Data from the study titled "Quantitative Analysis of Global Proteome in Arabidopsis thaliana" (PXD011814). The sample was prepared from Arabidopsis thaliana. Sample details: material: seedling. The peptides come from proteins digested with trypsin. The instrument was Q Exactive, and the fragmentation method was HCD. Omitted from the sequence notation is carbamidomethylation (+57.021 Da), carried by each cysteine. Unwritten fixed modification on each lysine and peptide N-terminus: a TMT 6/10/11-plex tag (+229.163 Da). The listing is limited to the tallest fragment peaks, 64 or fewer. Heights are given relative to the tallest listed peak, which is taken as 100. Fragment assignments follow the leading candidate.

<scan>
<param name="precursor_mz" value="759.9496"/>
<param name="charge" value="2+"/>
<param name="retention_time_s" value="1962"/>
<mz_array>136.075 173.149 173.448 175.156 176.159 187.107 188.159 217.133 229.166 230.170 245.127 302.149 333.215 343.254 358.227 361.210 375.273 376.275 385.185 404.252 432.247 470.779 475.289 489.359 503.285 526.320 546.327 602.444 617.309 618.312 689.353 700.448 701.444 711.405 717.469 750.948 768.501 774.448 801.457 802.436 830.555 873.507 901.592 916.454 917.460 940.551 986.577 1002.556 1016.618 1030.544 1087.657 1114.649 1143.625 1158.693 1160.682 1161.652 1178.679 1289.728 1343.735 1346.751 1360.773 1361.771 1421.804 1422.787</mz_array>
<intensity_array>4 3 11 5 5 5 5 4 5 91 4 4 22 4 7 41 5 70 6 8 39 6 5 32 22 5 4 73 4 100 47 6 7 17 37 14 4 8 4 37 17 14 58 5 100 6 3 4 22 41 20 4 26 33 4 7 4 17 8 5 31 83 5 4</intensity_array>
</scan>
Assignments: 230.170 -> tag ion; 333.215 -> a1; 361.210 -> b1; 376.275 -> y1; 404.252 -> a2; 432.247 -> b2; 475.289 -> a3; 489.359 -> y2; 503.285 -> b3; 602.444 -> y3; 618.312 -> b4; 689.353 -> b5; 700.448 -> y4-NH3; 717.469 -> y4; 750.948 -> p-H2O++; 802.436 -> b6; 830.555 -> y5; 901.592 -> y6; 917.460 -> b7; 1002.556 -> a8; 1016.618 -> y7; 1030.544 -> b8; 1087.657 -> y8; 1143.625 -> b9; 1158.693 -> y9
Candidate sequences:
1) MAADAIDLLK, probability 99%
PTMs: only the fixed ones | Formula: C62[13C]8H121N13[15N]2O19S | Calculated monoisotopic mass: 1517.8893 Da | Error: -3.1 ppm | Explained intensity: 74% | Observed mass: 1517.885 Da | Order not shown by the fragments: none